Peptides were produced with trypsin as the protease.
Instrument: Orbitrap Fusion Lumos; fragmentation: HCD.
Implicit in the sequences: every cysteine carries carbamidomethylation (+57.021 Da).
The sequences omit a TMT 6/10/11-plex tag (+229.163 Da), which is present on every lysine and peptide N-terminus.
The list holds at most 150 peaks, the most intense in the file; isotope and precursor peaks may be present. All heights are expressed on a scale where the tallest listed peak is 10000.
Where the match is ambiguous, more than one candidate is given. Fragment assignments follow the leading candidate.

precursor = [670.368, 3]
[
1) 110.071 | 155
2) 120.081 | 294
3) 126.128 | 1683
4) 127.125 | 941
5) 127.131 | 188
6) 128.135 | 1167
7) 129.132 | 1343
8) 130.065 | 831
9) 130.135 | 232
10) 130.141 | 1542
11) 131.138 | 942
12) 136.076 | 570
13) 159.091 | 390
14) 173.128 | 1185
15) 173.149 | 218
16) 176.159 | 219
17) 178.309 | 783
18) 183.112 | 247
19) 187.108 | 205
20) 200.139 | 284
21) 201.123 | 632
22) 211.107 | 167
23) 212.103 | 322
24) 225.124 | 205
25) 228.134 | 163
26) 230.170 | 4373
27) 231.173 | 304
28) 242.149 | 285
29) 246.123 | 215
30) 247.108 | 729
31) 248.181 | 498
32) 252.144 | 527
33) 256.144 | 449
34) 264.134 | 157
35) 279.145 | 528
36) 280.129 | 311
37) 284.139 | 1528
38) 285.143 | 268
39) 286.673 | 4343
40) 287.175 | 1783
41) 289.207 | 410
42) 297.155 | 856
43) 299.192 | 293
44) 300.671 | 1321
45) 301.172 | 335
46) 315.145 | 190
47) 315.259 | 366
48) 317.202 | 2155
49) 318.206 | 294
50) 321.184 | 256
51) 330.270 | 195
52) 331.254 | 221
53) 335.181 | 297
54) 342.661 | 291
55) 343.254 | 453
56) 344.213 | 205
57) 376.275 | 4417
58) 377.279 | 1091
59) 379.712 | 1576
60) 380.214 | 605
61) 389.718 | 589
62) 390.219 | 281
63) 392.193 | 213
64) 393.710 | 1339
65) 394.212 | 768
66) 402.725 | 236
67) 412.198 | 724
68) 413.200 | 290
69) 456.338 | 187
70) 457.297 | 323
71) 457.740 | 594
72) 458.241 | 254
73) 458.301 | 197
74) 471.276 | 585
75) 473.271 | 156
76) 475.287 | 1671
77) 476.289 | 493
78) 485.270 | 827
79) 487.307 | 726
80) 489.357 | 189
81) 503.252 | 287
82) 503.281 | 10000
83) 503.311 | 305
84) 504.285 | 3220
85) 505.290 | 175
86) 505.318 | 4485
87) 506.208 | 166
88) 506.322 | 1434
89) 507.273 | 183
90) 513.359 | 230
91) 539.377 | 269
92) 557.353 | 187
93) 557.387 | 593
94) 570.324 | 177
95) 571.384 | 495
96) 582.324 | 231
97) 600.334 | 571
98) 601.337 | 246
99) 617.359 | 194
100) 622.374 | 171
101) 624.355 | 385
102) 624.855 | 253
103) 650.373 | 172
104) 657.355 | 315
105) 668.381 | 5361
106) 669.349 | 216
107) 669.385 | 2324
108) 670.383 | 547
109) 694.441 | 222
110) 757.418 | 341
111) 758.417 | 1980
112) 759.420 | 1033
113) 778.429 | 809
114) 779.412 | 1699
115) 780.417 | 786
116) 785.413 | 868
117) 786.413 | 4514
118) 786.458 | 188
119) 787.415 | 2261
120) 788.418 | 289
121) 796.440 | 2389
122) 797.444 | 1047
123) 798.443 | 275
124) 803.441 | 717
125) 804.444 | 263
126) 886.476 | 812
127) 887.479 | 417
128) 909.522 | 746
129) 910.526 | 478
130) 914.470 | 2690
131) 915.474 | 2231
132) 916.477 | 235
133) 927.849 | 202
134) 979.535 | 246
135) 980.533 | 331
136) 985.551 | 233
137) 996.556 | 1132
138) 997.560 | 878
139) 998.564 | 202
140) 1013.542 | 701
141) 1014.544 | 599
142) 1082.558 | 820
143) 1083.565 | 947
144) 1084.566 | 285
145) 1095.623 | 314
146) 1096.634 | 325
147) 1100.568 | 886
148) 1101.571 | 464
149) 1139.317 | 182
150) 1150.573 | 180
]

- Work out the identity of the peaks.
  503.281: b2, 668.381: y3, 786.413: b4, 505.318: y2, 376.275: y1, 230.170: whole tag, 504.285: b2 isotope, 914.470: b5, 796.440: y4, 669.385: y3 isotope, 787.415: b4 isotope, 915.474: b5 isotope, 317.202: b1, 758.417: a4, 779.412: y4-NH3, 126.128: reporter ion, 475.287: a2, 130.141: reporter ion, 284.139: int. WP, 506.322: y2 isotope, 129.132: reporter ion, 173.128: int. SL-CO, 128.135: reporter ion, 996.556: y6, 377.279: y1 isotope, 797.444: y4 isotope, 759.420: a4 isotope, 1083.565: b7-H2O isotope, 131.138: reporter ion, 127.125: reporter ion, 1100.568: b7, 997.560: y6 isotope, 485.270: b2-H2O, 1082.558: b7-H2O, 886.476: a5, 778.429: y4-H2O, 780.417: y4-NH3 isotope, 909.522: y5, 487.307: y2-H2O, 412.198: int. PWQ, 1013.542: b6, 201.123: int. SL, 1014.544: b6 isotope, 389.718: y4-H2O++, 600.334: b3, 136.076: Y immonium, 670.383: y3 2nd isotope, 476.289: a2 isotope, 910.526: y5 isotope, 1101.571: b7 isotope, 256.144: int. WP-CO, 887.479: a5 isotope, 289.207: a1, 159.091: W immonium, 1096.634: y7 isotope, 1095.623: y7, 231.173: whole tag isotope, 318.206: b1 isotope, 413.200: int. PWQ isotope, 788.418: b4 2nd isotope, 242.149: int. LQ, 1084.566: b7-H2O 2nd isotope, 200.139: int. QV-CO, 390.219: y4-H2O++ isotope, 798.443: y4 2nd isotope, 285.143: int. WP isotope, 183.112: int. SL-H2O, 979.535: y6-NH3, 601.337: b3 isotope, 916.477: b5 2nd isotope, 985.551: a6, 130.135: reporter ion, 582.324: b3-H2O, 187.108: int. VS, 998.564: y6 2nd isotope, 315.145: int. WQ, 127.131: reporter ion, 505.290: b2 2nd isotope, 650.373: y3-H2O, 228.134: int. QV

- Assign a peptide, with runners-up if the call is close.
  SWPWQVSLQYEK (prob. 99%)